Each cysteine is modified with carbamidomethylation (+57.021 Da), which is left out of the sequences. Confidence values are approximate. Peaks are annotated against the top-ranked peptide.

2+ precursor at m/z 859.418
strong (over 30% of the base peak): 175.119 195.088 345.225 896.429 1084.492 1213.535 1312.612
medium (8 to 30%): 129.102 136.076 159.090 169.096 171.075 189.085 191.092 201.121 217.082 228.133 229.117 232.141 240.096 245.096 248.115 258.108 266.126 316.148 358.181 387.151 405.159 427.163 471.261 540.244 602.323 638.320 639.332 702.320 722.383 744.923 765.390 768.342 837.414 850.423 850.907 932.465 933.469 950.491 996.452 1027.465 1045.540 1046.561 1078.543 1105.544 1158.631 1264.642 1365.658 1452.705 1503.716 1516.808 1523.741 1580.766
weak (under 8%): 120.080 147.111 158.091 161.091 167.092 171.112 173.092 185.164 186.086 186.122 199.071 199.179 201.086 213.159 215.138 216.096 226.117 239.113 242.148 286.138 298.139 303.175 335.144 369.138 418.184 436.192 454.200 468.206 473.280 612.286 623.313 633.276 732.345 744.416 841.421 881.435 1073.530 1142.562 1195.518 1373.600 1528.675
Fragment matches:
imm(Y): 136.076
y1-NH3: 158.091
imm(W): 159.090
a2: 167.092
y1: 175.119
b2: 195.088
internal-GAS: 216.096
b3-H2O: 248.115
b3: 266.126
internal-DGL: 286.138
b4-H2O: 335.144
y3: 345.225
b5-H2O: 436.192
b5: 454.200
y5: 623.313
y6: 722.383
b7: 768.342
y7: 837.414
prec-H2O++: 850.423
prec-NH3++: 850.907
b8: 881.435
y8-H2O: 932.465
y8-NH3: 933.469
y8: 950.491
b9: 996.452
y9: 1078.543
y10: 1264.642
y11: 1365.658
b12: 1373.600
y12: 1452.705
y13: 1523.741
y14: 1580.766
Top hit: HGASTWQIDVYDGLR [99%]
Backbone bonds with an ion: 12 of 14; Protein: Secreted protein (SRIMR7_09430, A0ABY3YWN9); Order not shown by the fragments: Y11-D12, G13-L14

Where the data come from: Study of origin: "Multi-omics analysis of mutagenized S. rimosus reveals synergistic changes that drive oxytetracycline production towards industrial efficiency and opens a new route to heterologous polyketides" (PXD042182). The origin of the sample is Streptomyces rimosus subsp. rimosus. Conditions of this sample: material: cells. Proteins were proteolysed with trypsin. MS instrument: Q Exactive HF. Fragments with a clear isotope pattern were recalculated as singly charged ions.